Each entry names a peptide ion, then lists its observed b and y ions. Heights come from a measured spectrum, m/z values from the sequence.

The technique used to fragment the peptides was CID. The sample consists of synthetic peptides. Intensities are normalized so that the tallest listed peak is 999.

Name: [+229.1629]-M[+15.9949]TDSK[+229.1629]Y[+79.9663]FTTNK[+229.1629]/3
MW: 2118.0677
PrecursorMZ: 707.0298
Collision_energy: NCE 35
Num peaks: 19
376.276 40 y1
377.206 30 b1
478.253 10 b2
490.319 40 y2
519.289 30 b5(2+)
591.366 70 y3
593.280 250 b3
640.804 60 b6(2+)
680.312 949 b4
692.414 100 y4
714.338 50 b7(2+)
720.389 30 y7(2+)
763.905 999 y8(2+)
764.862 150 b8(2+)
815.385 10 b9(2+)
821.418 70 y9(2+)
839.482 50 y5
871.942 90 y10(2+)
1082.512 20 y6

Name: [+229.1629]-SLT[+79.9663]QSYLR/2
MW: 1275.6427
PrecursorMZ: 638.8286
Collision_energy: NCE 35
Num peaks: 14
288.203 90 y2
317.202 80 b1
424.189 10 y6(2+)
430.286 100 b2
451.266 200 y3
538.298 230 y4
611.300 140 b3
666.357 999 y5
739.359 30 b4
826.391 70 b5
847.371 30 y6
960.455 20 y7
989.454 50 b6
1102.538 130 b7

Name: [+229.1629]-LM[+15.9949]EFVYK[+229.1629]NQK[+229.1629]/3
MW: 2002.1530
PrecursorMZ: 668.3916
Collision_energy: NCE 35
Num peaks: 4
618.377 500 y3
619.332 999 b3
692.921 500 y7(2+)
693.399 500 b7(2+)

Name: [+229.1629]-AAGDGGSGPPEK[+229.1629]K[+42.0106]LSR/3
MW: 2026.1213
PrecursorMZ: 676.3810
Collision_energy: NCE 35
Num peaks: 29
273.174 20 y4(2+)
301.207 50 b1
372.244 40 b2
375.235 10 y3
429.266 30 b3
451.803 90 y5(2+)
544.293 390 b4
545.341 100 y4
564.851 10 y7(2+)
601.314 20 b5
613.377 90 y8(2+)
641.888 100 y9(2+)
658.336 40 b6
685.404 20 y10(2+)
713.914 30 y11(2+)
742.425 999 y12(2+)
745.368 60 b7
799.939 20 y13(2+)
802.389 120 b8
826.954 90 b13(2+)
828.449 100 y14(2+)
863.968 170 y15(2+)
883.496 60 b14(2+)
899.442 140 b9
902.598 20 y5
927.012 140 b15(2+)
1125.537 30 b11
1128.694 30 y7
1225.747 20 y8